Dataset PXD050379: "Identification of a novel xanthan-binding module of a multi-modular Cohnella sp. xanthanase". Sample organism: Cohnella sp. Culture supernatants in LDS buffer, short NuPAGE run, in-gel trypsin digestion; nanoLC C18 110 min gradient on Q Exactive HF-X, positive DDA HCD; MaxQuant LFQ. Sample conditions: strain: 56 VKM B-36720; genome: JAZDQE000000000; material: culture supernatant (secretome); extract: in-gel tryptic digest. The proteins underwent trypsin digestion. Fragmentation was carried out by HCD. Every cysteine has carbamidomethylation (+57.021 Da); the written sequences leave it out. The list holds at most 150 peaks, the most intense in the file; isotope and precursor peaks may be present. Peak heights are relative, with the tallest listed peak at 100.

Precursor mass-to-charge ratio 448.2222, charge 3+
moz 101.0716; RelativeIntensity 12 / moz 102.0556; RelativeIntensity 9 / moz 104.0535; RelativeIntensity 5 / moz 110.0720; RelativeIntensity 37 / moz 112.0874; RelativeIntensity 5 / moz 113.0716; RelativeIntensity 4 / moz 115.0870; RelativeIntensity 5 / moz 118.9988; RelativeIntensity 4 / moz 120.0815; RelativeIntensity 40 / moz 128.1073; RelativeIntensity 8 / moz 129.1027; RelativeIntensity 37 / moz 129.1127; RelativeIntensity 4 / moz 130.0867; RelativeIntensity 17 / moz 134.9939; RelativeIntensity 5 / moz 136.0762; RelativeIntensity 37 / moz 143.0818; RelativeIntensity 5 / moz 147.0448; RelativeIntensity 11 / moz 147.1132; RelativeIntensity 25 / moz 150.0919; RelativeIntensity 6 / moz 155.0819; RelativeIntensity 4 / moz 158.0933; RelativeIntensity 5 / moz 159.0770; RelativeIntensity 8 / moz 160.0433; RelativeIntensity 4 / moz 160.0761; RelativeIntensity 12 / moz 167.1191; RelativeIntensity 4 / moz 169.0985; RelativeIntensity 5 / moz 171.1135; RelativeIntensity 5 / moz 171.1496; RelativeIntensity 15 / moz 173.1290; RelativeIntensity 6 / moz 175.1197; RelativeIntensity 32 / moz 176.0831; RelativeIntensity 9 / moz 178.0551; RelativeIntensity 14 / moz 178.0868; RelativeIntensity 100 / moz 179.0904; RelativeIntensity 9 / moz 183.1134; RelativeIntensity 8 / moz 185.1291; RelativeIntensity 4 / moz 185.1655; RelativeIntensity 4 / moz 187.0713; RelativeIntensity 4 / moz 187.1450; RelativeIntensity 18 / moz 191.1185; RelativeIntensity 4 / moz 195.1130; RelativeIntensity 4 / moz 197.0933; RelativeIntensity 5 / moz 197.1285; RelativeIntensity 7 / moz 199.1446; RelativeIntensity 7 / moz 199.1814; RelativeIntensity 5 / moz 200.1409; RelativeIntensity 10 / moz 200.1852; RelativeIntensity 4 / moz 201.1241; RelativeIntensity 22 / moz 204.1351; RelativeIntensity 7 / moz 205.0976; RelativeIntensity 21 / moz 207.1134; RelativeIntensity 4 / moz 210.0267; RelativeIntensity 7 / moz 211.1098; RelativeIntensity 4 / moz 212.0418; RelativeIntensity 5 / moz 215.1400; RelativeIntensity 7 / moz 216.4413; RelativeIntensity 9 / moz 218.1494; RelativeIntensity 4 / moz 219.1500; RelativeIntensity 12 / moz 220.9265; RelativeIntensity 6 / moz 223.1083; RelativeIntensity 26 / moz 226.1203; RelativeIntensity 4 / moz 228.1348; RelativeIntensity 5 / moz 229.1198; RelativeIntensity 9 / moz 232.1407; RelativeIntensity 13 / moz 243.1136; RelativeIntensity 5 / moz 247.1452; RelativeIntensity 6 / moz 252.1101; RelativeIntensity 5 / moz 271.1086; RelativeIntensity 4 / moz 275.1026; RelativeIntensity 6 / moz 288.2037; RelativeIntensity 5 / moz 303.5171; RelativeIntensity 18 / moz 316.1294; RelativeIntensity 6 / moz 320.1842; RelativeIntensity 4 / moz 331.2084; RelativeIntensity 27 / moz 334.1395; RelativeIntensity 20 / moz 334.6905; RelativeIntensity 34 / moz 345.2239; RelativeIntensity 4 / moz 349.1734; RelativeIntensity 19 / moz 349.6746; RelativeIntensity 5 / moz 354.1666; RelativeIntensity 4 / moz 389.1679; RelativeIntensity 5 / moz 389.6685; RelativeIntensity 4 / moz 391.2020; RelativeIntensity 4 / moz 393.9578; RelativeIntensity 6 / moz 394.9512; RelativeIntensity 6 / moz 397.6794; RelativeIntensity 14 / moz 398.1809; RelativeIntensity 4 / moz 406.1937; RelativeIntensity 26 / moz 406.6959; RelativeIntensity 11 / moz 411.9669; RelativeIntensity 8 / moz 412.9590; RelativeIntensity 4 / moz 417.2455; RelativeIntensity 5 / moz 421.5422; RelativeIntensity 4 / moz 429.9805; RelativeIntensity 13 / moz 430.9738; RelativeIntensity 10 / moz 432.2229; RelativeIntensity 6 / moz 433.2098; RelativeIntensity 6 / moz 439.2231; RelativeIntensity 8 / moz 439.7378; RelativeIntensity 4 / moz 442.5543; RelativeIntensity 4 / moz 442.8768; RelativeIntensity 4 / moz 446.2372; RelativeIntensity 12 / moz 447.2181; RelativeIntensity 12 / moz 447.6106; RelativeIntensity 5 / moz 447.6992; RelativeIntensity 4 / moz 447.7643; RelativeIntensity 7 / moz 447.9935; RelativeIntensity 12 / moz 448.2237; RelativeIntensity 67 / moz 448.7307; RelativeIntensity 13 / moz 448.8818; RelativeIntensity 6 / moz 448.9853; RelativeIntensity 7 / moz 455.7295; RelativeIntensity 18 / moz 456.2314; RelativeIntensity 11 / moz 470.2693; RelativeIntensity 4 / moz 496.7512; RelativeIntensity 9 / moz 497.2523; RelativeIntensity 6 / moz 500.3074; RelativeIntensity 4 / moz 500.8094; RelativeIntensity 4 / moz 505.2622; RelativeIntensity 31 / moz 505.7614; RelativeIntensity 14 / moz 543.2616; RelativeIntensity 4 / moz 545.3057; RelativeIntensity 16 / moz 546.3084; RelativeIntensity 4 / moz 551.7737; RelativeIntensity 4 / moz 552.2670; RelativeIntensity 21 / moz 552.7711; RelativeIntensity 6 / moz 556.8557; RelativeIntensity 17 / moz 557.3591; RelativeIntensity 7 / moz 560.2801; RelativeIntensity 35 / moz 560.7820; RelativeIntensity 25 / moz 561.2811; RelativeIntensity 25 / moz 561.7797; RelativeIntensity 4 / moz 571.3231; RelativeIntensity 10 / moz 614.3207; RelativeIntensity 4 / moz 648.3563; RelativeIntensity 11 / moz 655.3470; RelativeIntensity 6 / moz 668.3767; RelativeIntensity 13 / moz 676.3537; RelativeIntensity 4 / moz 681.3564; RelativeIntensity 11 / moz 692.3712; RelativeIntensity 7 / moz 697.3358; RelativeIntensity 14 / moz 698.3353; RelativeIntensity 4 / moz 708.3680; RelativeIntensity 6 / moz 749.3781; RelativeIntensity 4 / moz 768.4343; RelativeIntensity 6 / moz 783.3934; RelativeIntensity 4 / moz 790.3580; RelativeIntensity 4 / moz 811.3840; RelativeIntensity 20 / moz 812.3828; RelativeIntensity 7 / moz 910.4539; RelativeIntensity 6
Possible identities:
1. (+42.01)-YQVVNHNDVGR | 0.85
Modified residues: acetylation on the N-terminus
Chemical formula: C57H87N19O19
Monoisotopic mass: 1341.6426 Da
Mass error: +1.6 ppm
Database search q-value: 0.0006
From protein: Peroxiredoxin (KB449_19470, A0ABT6TJY9)
Location: 140-150
Residues whose order the peaks leave open: Y1-Q2
Matched peaks:
175.1197  y1
232.1407  y2
331.2084  y3
446.2372  y4
560.2801  y5
697.3358  y6
349.1734  y6++
811.3840  y7
406.1937  y7++
910.4539  y8
455.7295  y8++
505.2622  y9++
334.1395  b2
433.2098  b3
158.0933  y1-NH3
397.6794  y7-NH3++
496.7512  y9-NH3++
316.1294  b2-H2O
178.0868  a1
448.2237  precursor+++
101.0716  immonium Q
110.0720  immonium H
112.0874  immonium R-NH3
129.1127  immonium R
136.0762  immonium Y
179.0904  a1 isotope
349.6746  y6++ isotope
398.1809  y7-NH3++ isotope
406.6959  y7++ isotope
456.2314  y8++ isotope
497.2523  y9-NH3++ isotope
505.7614  y9++ isotope
561.2811  y5 isotope
698.3353  y6 isotope
812.3828  y7 isotope